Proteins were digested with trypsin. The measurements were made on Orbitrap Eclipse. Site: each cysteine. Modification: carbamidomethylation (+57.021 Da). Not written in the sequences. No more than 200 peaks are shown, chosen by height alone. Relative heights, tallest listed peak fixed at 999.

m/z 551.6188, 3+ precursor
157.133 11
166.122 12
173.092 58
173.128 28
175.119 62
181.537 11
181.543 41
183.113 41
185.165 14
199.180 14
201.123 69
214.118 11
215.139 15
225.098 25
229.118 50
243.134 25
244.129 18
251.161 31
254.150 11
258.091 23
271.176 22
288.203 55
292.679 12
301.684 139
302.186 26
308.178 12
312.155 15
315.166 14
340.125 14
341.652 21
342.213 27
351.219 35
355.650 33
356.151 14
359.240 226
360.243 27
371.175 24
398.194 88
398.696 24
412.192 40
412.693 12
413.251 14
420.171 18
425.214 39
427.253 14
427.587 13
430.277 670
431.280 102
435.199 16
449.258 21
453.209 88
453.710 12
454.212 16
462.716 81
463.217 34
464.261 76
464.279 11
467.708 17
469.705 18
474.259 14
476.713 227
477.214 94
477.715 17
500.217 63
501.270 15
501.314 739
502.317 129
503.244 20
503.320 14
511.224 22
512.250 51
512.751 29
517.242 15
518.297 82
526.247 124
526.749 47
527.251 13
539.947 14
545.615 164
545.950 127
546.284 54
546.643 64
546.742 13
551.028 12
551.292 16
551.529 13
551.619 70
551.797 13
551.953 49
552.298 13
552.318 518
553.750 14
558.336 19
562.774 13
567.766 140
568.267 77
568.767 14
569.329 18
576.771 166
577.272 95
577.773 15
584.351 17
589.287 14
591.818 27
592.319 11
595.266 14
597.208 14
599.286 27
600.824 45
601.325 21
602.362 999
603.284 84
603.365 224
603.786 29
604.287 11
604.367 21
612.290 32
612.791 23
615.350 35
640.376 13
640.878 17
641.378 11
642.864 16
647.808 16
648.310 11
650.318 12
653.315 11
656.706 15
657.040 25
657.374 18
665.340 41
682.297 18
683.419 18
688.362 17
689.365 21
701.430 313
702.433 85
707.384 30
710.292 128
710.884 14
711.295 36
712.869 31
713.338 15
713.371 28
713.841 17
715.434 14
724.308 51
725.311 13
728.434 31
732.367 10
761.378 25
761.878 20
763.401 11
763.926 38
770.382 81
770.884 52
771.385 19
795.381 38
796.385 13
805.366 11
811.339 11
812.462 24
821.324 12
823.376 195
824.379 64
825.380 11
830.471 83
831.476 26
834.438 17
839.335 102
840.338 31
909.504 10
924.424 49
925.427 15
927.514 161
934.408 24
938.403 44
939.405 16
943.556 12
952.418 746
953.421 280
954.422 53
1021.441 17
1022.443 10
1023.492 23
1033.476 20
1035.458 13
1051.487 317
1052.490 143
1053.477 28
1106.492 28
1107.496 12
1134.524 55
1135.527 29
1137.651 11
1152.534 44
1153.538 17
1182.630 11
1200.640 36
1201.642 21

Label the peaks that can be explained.
y1 +R at 175.119 | y2 +L at 288.203 | y3 +A at 359.240 | y4 +A at 430.277 | y5 +A at 501.314 | y5^2+ at 251.161 | y6 +T at 602.362 | y6^2+ at 301.684 | y7 +V at 701.430 | y7^2+ at 351.219 | y8 +E at 830.471 | y9 +L at 943.556 | y11 +PC at 1200.640 | y11^2+ at 600.824 | y13^2+ +SH at 712.869 | y14^2+ +D at 770.382 | b2 +LD at 229.118 | b4 +SH at 453.209 | b6 +PC at 710.292 | b6^2+ at 355.650 | b7 +L at 823.376 | b7^2+ at 412.192 | b8 +E at 952.418 | b8^2+ at 476.713 | b9 +V at 1051.487 | b9^2+ at 526.247 | b10 +T at 1152.534 | b10^2+ at 576.771 | b11^2+ +A at 612.290 | b12^2+ +A at 647.808 | y2-17 at 271.176 | y3-17 at 342.213 | y4-17 at 413.251 | y6-18 at 584.351 | y6-18^2+ at 292.679 | y7-18 at 683.419 | y8-18 at 812.462 | y11-18 at 1182.630 | y11-18^2+ at 591.818 | y14-18^2+ at 761.378 | b4-18 at 435.199 | b7-18 at 805.366 | b8-18 at 934.408 | b8-18^2+ at 467.708 | b9-18 at 1033.476 | b9-18^2+ at 517.242 | b10-18 at 1134.524 | b10-18^2+ at 567.766 | b11-18^2+ at 603.284 | a2 at 201.123 | a4 at 425.214 | a6 at 682.297 | a7 at 795.381 | a8 at 924.424 | a9 at 1023.492 | prec-18^3+ at 545.615 | prec^3+ at 551.619 | internal-TA at 173.092 | internal-AAA at 214.118 | internal-LE-28 at 215.139 | internal-SH at 225.098 | internal-LE at 243.134 | internal-TAA at 244.129 | internal-PC at 258.091 | internal-TAAA at 315.166 | internal-DSH at 340.125 | internal-PCL at 371.175 | internal-PCLE at 500.217 | internal-PCLEV at 599.286 | y6^2+ isotope at 302.186 | b6^2+ isotope at 356.151 | y3 isotope at 360.243 | b7^2+ isotope at 412.693 | y4 isotope at 431.280 | b4 isotope at 454.212 | b8^2+ isotope at 477.214 | b8^2+ 2nd isotope at 477.715 | y5 isotope at 502.317 | y5 2nd isotope at 503.320 | b9^2+ isotope at 526.749 | b9^2+ 2nd isotope at 527.251 | prec-18^3+ isotope at 545.950 | prec-18^3+ 2nd isotope at 546.284 | prec^3+ isotope at 551.953 | b10-18^2+ isotope at 568.267 | b10-18^2+ 2nd isotope at 568.767 | b10^2+ isotope at 577.272 | b10^2+ 2nd isotope at 577.773 | y11-18^2+ isotope at 592.319 | y11^2+ isotope at 601.325 | y6 isotope at 603.365 | b11-18^2+ isotope at 603.786 | b11-18^2+ 2nd isotope at 604.287 | y6 2nd isotope at 604.367 | b11^2+ isotope at 612.791 | b12^2+ isotope at 648.310 | y7 isotope at 702.433 | b6 isotope at 711.295 | y13^2+ isotope at 713.371 | y14-18^2+ isotope at 761.878 | y14^2+ isotope at 770.884 | y14^2+ 2nd isotope at 771.385 | a7 isotope at 796.385 | b7 isotope at 824.379 | b7 2nd isotope at 825.380 | y8 isotope at 831.476 | a8 isotope at 925.427 | b8 isotope at 953.421 | b8 2nd isotope at 954.422 | b9 isotope at 1052.490 | b10-18 isotope at 1135.527 | b10 isotope at 1153.538 | y11 isotope at 1201.642

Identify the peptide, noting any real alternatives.
LDSHPCLEVTAAALR - confident

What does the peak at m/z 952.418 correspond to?
mz=952.418; ion=b8; description=the first 8 residues (LDSHPCLE), charge 1+

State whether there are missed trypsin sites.
Count: 0.

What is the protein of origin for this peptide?
Aminopeptidase B (RNPEP, Q9H4A4), residues 80 to 94.

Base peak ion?
The ion y6 gives the peak at m/z 602.362; it corresponds to the last 6 residues (TAAALR), charge 1+.